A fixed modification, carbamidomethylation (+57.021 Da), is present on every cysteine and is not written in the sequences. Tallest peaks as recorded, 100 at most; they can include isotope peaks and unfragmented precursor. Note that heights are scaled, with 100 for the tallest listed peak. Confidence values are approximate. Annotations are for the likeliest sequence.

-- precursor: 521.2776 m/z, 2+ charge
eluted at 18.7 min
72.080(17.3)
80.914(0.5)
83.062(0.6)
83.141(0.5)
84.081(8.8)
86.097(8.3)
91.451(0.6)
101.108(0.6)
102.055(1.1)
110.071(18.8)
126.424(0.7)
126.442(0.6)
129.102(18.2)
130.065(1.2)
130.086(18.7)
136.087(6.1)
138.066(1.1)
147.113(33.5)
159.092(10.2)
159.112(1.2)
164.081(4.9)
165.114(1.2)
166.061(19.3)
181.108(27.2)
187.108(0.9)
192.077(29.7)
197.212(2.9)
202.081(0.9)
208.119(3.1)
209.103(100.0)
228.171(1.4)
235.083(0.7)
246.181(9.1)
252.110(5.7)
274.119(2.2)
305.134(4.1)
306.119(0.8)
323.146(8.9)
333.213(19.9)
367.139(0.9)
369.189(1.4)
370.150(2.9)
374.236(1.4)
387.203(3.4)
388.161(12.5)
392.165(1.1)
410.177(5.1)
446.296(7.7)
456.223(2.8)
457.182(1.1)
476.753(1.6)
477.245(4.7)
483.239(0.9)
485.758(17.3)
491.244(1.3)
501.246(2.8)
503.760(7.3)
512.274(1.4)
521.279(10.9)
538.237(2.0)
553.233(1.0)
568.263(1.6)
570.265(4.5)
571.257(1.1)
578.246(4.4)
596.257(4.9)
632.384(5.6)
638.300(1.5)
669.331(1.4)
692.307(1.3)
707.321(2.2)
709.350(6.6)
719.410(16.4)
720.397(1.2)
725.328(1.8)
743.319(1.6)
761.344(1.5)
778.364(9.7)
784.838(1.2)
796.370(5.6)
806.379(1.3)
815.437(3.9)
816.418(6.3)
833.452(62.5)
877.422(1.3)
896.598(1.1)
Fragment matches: y1 +K (147.11), y2 +V (246.18), y3 +S (333.21), y4 +L (446.30), y6 +SW (719.41), y7 +N (833.45), y8²⁺ +H (485.76), b2 +AH (209.10), b3 +N (323.15), b4 +S (410.18), b5 +W (596.26), b7 +LS (796.37), y1-H2O (129.10), y1-NH3 (130.09), y2-H2O (228.17), y7-H2O (815.44), y7-NH3 (816.42), y8-H2O²⁺ (476.75), y8-NH3²⁺ (477.25), b3-H2O (305.13), b3-NH3 (306.12), b4-H2O (392.17), b5-H2O (578.25), b7-H2O (778.36), a2 (181.11), a5 (568.26), prec-H2O²⁺ (512.27), prec²⁺ (521.28), int. SV-CO (159.11), int. SV (187.11), int. NS (202.08), int. HN (252.11), int. SW (274.12), int. SWL-H2O (369.19), int. NSW-H2O (370.15), int. SWL (387.20), int. NSW (388.16), int. NSWL (501.25), imm(V) (72.08), imm(K-NH3) (84.08), imm(L/I) (86.10), imm(K) (101.11), imm(H) (110.07), imm(W) (159.09)
Ranking:
- AHNSWLSVK (prob. 99%)
Mods: none; Elemental formula: C47H72N14O13; Mass error: +0.3 ppm; Matched intensity: 80%; Protein match: MSC1 protein (SMACR_07332, A0A8S8ZCX6); Protein positions: 117-125; Protein's organism: Sordaria macrospora; Residues the ladder does not order: none

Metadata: In terms of species, the sample is from Sordaria macrospora. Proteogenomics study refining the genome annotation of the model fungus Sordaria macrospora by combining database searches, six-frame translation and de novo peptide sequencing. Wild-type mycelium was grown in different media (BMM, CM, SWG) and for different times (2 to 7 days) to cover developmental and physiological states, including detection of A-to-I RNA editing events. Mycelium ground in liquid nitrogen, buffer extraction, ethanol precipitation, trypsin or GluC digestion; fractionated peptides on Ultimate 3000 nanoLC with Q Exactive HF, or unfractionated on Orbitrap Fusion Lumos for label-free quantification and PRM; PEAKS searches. Experimental condition: strain: R19027 (wild type); genotype: wild type; genome: PRJNA391581; material: mycelium; time: 7 days; medium: BMM liquid medium; method: trypsin digestion, pH 8. The digest was prepared with trypsin.